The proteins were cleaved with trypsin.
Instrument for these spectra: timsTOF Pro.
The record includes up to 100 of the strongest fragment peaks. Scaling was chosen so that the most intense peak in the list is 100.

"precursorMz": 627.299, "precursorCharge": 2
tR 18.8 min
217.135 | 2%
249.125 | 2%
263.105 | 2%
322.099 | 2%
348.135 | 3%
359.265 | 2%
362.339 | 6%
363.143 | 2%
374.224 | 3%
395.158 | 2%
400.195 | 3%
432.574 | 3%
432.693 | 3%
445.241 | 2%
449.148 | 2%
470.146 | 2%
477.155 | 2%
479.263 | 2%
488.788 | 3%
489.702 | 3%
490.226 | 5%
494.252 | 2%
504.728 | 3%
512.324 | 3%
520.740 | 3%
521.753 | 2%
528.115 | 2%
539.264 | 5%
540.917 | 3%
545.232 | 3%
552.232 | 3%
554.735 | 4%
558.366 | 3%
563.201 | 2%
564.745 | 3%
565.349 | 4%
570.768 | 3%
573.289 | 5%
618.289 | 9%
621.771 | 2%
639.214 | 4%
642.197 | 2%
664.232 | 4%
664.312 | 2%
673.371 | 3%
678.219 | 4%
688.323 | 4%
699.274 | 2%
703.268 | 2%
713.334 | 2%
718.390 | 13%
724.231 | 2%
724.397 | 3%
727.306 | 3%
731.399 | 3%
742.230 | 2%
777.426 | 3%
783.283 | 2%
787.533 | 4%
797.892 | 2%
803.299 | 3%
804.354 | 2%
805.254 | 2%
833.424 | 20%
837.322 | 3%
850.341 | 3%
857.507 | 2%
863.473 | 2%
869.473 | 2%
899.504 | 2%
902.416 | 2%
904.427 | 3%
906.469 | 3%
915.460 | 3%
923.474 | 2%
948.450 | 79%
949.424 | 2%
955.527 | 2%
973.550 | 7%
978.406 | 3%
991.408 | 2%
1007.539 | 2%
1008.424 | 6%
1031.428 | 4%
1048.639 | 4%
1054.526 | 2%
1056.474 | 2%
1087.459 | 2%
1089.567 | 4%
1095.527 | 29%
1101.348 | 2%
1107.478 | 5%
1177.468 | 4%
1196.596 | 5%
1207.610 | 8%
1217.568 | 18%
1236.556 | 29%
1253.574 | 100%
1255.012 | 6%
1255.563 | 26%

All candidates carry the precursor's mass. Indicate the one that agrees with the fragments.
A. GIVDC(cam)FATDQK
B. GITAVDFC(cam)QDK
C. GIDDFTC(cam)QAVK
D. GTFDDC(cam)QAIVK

Answer: D
A count of matched b and y ions gives 2 for A, 1 for B, 2 for C and 8 for D.

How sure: confident
Explained peaks:
| m/z | ion |
|---|---|
| 359.265 | y3 |
| 558.366 | y5 |
| 718.390 | y6 |
| 833.424 | y7 |
| 948.450 | y8 |
| 1095.527 | y9 |
| 1008.424 | b9 |
| 1107.478 | b10 |
| 539.264 | y9-H2O++ |
| 678.219 | b6-H2O |
| 618.289 | parent-H2O++ |